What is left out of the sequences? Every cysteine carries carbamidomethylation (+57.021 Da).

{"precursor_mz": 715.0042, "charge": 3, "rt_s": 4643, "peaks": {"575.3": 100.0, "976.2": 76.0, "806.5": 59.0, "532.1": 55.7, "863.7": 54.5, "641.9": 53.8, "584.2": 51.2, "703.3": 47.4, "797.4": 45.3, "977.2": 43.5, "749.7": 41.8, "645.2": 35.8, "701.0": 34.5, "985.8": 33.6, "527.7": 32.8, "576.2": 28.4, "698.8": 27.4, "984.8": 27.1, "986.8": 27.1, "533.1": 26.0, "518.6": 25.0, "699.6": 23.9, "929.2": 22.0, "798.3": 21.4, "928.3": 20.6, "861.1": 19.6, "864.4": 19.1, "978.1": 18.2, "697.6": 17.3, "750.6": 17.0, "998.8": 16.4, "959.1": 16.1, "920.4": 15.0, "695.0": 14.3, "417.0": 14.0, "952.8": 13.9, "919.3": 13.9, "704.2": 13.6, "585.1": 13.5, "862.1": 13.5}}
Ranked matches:
1. NALHDCLETIDDTLDELR	99%
Modified residues: only the fixed ones | Theoretical neutral mass: 2141.9899 Da | Mass error: +0.4 ppm | Share of listed intensity explained: 51% | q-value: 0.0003 | Precursor neutral mass: 2141.991 Da
Labelled peaks:
- y3, 417.0
- b9-H2O^2, 518.6
- b9^2, 527.7
- y4, 532.1
- b10^2, 584.2
- b11^2, 641.9
- y5, 645.2
- b13^2, 749.7
- b14^2, 806.5
- y7, 861.1
- y7 13C, 862.1
- b15^2, 863.7
- b16-H2O^2, 919.3
- b16^2, 928.3
- y8, 976.2
- y8 13C, 977.2
- b17^2, 984.8

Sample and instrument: Digestion of the proteins employed trypsin. Note that fragmentation was by CID. Fragment masses are of low resolution, good to about 0.5 m/z.